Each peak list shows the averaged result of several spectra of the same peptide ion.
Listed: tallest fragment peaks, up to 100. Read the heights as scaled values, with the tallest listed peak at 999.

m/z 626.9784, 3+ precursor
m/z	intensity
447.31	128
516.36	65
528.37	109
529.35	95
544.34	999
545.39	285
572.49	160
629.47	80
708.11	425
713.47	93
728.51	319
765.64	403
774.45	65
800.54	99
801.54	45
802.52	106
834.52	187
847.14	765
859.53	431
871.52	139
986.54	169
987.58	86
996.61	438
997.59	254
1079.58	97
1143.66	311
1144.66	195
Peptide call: SVYDGTLFHMLAPNWK (99%)
Modified residues: none; Elemental formula: C88H127N21O23S; Calculated mass: 1877.9134 Da; Share of listed intensity explained: 78%; Residues whose order the peaks leave open: S1-V2, G5-L7, L11-A12, N14-K16
Ions assigned: 447.31 [y3], 544.34 [y4], 728.51 [y6], 859.53 [y7], 996.61 [y8], 1143.66 [y9], 572.49 [y9++], 708.11 [y12++], 765.64 [y13++], 847.14 [y14++], 545.39 [y4 13C], 997.59 [y8 13C], 1144.66 [y9 13C]

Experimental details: Derived from Zea mays. Fragmentation method: HCD. Fragments were measured at unit resolution, so match them within 0.5 m/z.